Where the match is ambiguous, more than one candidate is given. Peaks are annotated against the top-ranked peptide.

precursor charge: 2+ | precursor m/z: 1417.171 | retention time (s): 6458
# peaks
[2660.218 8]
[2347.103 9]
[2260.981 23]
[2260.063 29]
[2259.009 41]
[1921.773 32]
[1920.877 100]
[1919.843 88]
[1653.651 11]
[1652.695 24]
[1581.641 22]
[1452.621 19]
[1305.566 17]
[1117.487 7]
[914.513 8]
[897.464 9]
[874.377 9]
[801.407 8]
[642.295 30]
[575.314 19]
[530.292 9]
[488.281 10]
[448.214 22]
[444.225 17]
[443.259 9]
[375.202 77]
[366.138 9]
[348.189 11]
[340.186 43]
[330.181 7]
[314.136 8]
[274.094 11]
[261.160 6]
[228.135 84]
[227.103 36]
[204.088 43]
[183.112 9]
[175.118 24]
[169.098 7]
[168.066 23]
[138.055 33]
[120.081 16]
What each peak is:
175.12: y1 +R
448.21: y4 +SAD
642.30: y6 +GH
874.38: y8 +TM
1117.49: y10 +NE
1305.57: y12 +ST
1452.62: y13 +F
1581.64: y14 +E
1652.70: y15 +A
1919.84: y18 +PAV
2259.01: y21 +PEL
228.14: b2 +LN
375.20: b3 +F
488.28: b4 +L
575.31: b5 +S
801.41: b7 +PE
914.51: b8 +L
897.46: b8-NH3
169.10: int. PA
227.10: int. PE
261.16: int. FL
314.14: int. SPE
330.18: int. FLS-H2O
340.19: int. PEL
348.19: int. FLS
120.08: immonium F
Peptide call: LNFLSPELPAVAEFSTNETMGHSADR
Estimated confidence: 99%
Modifications: none
Elemental formula: C123H189N33O42S
Theoretical neutral mass: 2832.3389 Da
Share of listed intensity explained: 64%
Bonds covered: 15 of 25
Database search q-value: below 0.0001
From protein: Trifunctional enzyme subunit beta, mitochondrial (Hadhb, Q60587)
Position in protein: 205-230
Measured neutral mass: 2832.327 Da
Order not shown by the fragments: L1-N2, P6-E7, P9-V11, S15-T16, N17-E18, T19-M20, G21-H22, S23-D25

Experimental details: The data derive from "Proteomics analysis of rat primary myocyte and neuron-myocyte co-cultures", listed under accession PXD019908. Sample species: Rattus norvegicus. Digest: trypsin. Acquired on Q Exactive.